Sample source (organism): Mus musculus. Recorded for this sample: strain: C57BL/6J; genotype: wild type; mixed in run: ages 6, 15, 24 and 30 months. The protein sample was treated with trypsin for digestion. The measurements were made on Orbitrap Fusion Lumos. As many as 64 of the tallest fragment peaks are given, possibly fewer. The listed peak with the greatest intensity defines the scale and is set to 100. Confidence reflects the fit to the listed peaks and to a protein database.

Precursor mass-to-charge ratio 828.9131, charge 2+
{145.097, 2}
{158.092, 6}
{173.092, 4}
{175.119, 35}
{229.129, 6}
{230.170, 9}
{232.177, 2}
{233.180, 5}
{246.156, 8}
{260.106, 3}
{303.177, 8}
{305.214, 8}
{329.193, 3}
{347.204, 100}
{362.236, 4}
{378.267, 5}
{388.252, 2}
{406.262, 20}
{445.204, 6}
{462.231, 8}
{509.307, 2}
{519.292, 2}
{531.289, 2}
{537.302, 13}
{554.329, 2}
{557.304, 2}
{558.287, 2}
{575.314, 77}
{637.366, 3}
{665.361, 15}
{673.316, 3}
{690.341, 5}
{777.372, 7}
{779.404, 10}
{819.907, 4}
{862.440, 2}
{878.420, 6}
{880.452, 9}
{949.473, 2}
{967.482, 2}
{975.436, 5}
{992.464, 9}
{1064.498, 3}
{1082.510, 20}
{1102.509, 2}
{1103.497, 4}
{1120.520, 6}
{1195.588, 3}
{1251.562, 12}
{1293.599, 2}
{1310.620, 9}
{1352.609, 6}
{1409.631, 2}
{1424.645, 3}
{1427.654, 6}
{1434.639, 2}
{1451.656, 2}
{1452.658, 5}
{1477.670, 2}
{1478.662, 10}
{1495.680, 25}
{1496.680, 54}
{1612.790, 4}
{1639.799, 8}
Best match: [+304.2071]-TMQNTSDLDTAR
Estimated confidence: confident, 99%
Mods: a TMTpro tag on the N-terminus
Elemental formula: C60[13C]7H114N18[15N]2O26S
Theoretical neutral mass: 1655.8109 Da
Backbone bonds with an ion: 11 of 11
Source protein: Junction plakoglobin (Jup, Q02257)
Protein positions: 192-203
Neutral mass: 1655.812 Da
Order taken from the database: none
What each peak is:
{145.097, 2} [int. TA-CO]
{158.092, 6} [y1-NH3]
{173.092, 4} [int. TA]
{175.119, 35} [y1]
{229.129, 6} [y2-NH3]
{230.170, 9} [?]
{232.177, 2} [?]
{233.180, 5} [?]
{246.156, 8} [y2]
{260.106, 3} [int. MQ]
{303.177, 8} [?]
{305.214, 8} [tag ion]
{329.193, 3} [y3-H2O]
{347.204, 100} [y3]
{362.236, 4} [?]
{378.267, 5} [a1]
{388.252, 2} [?]
{406.262, 20} [b1]
{445.204, 6} [y4-NH3]
{462.231, 8} [y4]
{509.307, 2} [a2]
{519.292, 2} [b2-H2O]
{531.289, 2} [?]
{537.302, 13} [b2]
{554.329, 2} [?]
{557.304, 2} [y5-H2O]
{558.287, 2} [y5-NH3]
{575.314, 77} [y5]
{637.366, 3} [a3]
{665.361, 15} [b3]
{673.316, 3} [y6-NH3]
{690.341, 5} [y6]
{777.372, 7} [y7]
{779.404, 10} [b4]
{819.907, 4} [prec-H2O++]
{862.440, 2} [b5-H2O]
{878.420, 6} [y8]
{880.452, 9} [b5]
{949.473, 2} [b6-H2O]
{967.482, 2} [b6]
{975.436, 5} [y9-NH3]
{992.464, 9} [y9]
{1064.498, 3} [b7-H2O]
{1082.510, 20} [b7]
{1102.509, 2} [y10-H2O]
{1103.497, 4} [y10-NH3]
{1120.520, 6} [y10]
{1195.588, 3} [b8]
{1251.562, 12} [y11]
{1293.599, 2} [b9-NH3]
{1310.620, 9} [b9]
{1352.609, 6} [?]
{1409.631, 2} [?]
{1424.645, 3} [?]
{1427.654, 6} [?]
{1434.639, 2} [?]
{1451.656, 2} [?]
{1452.658, 5} [?]
{1477.670, 2} [?]
{1478.662, 10} [?]
{1495.680, 25} [?]
{1496.680, 54} [?]
{1612.790, 4} [?]
{1639.799, 8} [?]